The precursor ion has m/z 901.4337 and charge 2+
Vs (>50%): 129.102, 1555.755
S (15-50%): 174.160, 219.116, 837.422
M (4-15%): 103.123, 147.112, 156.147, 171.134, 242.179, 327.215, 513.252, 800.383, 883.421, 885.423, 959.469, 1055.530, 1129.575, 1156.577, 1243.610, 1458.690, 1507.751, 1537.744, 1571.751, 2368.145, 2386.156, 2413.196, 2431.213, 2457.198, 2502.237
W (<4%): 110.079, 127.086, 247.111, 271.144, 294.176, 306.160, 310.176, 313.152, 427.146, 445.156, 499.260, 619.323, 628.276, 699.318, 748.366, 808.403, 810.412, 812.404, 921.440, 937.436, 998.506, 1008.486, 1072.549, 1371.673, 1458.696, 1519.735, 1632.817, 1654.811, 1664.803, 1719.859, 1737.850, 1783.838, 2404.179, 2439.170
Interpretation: M(+15.99)VPSGASTGIHEALEMR [99%]
Mods: oxidation on M1
Matched intensity: 30%
Bond coverage: 12 of 16
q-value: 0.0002
Cleavage: one end was not made by the enzyme
Matched peaks: 306.160 = y2, 619.323 = y5, 748.366 = y6, 885.423 = y7, 998.506 = y8, 1055.530 = y9, 1156.577 = y10, 1243.610 = y11, 1371.673 = y13, 1458.696 = y14, 1555.755 = y15, 1654.811 = y16, 247.111 = b2, 1537.744 = y15-H2O, 628.276 = b7-H2O, 219.116 = a2, 313.152 = PSGA internal

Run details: Protein digestion was performed with trypsin.